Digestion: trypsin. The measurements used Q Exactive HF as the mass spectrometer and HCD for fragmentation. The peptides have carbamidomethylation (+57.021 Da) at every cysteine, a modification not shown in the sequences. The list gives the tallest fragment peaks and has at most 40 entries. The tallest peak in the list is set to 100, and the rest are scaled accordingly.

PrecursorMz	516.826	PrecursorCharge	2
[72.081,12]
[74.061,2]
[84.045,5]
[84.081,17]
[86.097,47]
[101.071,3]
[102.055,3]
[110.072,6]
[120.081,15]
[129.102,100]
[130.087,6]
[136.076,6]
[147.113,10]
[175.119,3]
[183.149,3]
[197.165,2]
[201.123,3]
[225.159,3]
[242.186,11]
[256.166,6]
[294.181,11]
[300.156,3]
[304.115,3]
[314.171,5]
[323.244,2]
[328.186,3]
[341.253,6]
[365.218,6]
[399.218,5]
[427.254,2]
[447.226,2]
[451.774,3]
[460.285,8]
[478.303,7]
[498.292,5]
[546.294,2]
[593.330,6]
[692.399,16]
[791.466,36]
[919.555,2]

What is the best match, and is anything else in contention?
LKVVDLAFK, 99%

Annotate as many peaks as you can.
- 72.081: immonium V
- 84.081: immonium K-NH3
- 86.097: immonium L/I
- 120.081: immonium F
- 129.102: y(1)-H2O
- 130.087: y(1)-NH3
- 147.113: y(1)
- 225.159: b(2)-NH3
- 242.186: b(2)
- 294.181: y(2)
- 300.156: int. DLA
- 314.171: int. VVD
- 323.244: b(3)-H2O
- 328.186: int. VDL
- 341.253: b(3)
- 365.218: y(3)
- 427.254: int. VVDL
- 447.226: int. DLAF
- 451.774: y(8)-NH3^2
- 460.285: y(8)^2
- 478.303: y(4)
- 593.330: y(5)
- 692.399: y(6)
- 791.466: y(7)
- 919.555: y(8)

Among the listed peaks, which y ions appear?
y1, y2, y3, y4, y5, y6, y7 and y8.